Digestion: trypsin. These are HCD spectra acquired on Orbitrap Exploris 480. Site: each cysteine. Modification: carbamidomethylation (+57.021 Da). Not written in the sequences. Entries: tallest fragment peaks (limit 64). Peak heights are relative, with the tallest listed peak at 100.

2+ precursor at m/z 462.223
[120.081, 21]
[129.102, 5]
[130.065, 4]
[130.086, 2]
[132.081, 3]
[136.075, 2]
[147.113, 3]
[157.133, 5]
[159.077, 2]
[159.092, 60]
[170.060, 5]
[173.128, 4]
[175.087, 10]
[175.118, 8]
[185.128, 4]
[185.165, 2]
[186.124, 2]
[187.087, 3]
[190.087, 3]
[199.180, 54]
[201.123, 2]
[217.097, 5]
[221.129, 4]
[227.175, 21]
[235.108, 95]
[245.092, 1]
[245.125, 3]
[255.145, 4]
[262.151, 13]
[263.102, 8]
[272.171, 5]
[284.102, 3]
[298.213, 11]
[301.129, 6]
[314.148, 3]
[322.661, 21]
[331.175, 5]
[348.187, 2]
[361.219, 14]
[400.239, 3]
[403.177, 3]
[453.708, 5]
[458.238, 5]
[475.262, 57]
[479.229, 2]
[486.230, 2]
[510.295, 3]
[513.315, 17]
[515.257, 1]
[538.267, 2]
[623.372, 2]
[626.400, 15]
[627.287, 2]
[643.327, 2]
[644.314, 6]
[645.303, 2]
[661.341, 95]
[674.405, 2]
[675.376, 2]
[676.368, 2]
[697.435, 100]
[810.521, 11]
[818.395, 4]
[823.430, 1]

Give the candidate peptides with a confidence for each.
DFWNVSR
Estimated confidence: 99%

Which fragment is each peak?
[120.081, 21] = imm(F)
[129.102, 5] = ?
[130.065, 4] = ?
[130.086, 2] = ?
[132.081, 3] = ?
[136.075, 2] = ?
[147.113, 3] = ?
[157.133, 5] = ?
[159.077, 2] = ?
[159.092, 60] = imm(W)
[170.060, 5] = ?
[173.128, 4] = ?
[175.087, 10] = ?
[175.118, 8] = y1
[185.128, 4] = ?
[185.165, 2] = ?
[186.124, 2] = ?
[187.087, 3] = ?
[190.087, 3] = ?
[199.180, 54] = ?
[201.123, 2] = ?
[217.097, 5] = ?
[221.129, 4] = ?
[227.175, 21] = ?
[235.108, 95] = a2
[245.092, 1] = b2-18
[245.125, 3] = y2-17
[255.145, 4] = ?
[262.151, 13] = y2
[263.102, 8] = b2
[272.171, 5] = ?
[284.102, 3] = ?
[298.213, 11] = ?
[301.129, 6] = internal WN
[314.148, 3] = ?
[322.661, 21] = y5-17^2+
[331.175, 5] = y5^2+
[348.187, 2] = ?
[361.219, 14] = y3
[400.239, 3] = ?
[403.177, 3] = ?
[453.708, 5] = prec-17^2+
[458.238, 5] = y4-17
[475.262, 57] = y4
[479.229, 2] = ?
[486.230, 2] = ?
[510.295, 3] = ?
[513.315, 17] = ?
[515.257, 1] = ?
[538.267, 2] = ?
[623.372, 2] = ?
[626.400, 15] = ?
[627.287, 2] = ?
[643.327, 2] = y5-18
[644.314, 6] = y5-17
[645.303, 2] = ?
[661.341, 95] = y5
[674.405, 2] = ?
[675.376, 2] = ?
[676.368, 2] = ?
[697.435, 100] = ?
[810.521, 11] = ?
[818.395, 4] = ?
[823.430, 1] = ?
Probable second peptide in the scan: IIAILQPR [z=2] - b2 (227.175), y2 (272.171), b3 (298.213), y4 (513.315), y5 (626.400), y6 (697.435), y7 (810.521)